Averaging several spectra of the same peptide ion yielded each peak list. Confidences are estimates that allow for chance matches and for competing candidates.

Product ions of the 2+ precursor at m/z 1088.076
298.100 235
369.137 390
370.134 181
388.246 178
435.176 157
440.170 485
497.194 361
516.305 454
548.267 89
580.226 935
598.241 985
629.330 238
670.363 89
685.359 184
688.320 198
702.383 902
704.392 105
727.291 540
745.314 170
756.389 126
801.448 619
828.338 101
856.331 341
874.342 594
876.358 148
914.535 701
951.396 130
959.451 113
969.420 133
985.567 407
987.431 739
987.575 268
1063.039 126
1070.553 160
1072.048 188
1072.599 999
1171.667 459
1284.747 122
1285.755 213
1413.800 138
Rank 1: QDAAAGTFELVSALVWQAVAK
Estimated confidence: secure
Theoretical neutral mass: 2174.1372 Da | Stretches of unproven order: Q1-F8, A18-K21
Annotated peaks:
ion	m/z
b3-17	298.100
b4-17	369.137
b4-17 M+1	370.134
y4	388.246
internal-GTFE	435.176
b5-17	440.170
b6-17	497.194
y5	516.305
b7-17	598.241
y6-17	685.359
y6	702.383
y7	801.448
b9-17	874.342
y8	914.535
y9	985.567
b10-17	987.431
y10	1072.599
y11	1171.667
y12	1284.747
y13	1413.800

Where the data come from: Derived from Zea mays. The method of fragmentation was CID.